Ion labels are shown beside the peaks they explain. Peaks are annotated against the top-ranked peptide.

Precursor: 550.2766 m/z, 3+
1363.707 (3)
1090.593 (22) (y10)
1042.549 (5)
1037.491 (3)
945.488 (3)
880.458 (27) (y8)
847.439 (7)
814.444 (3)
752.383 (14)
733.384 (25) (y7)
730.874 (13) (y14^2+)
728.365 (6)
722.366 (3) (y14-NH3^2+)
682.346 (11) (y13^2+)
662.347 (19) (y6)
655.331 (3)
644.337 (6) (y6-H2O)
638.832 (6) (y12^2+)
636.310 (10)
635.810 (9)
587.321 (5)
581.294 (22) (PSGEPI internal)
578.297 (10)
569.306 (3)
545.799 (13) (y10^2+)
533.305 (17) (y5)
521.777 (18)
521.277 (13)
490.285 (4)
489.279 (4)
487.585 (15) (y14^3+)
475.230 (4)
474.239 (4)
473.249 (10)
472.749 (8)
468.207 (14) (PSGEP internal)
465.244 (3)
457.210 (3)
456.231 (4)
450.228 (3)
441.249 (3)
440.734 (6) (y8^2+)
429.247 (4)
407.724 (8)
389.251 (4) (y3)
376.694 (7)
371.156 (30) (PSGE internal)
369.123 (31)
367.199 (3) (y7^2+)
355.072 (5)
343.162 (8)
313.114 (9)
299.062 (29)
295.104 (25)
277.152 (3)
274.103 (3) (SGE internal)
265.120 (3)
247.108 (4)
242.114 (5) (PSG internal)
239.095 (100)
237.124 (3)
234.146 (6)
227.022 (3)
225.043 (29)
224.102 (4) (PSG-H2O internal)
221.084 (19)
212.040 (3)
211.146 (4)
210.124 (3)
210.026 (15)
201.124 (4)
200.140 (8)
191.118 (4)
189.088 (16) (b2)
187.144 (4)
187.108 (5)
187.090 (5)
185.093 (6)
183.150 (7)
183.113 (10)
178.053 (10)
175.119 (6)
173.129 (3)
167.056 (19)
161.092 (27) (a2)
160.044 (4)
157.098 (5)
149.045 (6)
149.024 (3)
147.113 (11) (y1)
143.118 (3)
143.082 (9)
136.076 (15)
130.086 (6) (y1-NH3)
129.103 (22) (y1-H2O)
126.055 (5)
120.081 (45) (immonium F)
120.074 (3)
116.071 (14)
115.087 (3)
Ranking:
#1 TSPSGEPIFAEGSNKK: firm, 99%
Formula: C71H113N19O26; Calculated monoisotopic mass: 1647.8104 Da; Precursor mass error: -1.5 ppm; Matched intensity: 38%; Neutral mass: 1647.808 Da; Stretches of unproven order: T1-S2, G5-E6, P7-I8, G12-S13, N14-K15

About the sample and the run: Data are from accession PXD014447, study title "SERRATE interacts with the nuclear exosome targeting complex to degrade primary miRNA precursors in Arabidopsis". Species: Arabidopsis thaliana. For digestion, trypsin was used. Spectrometer: Q Exactive.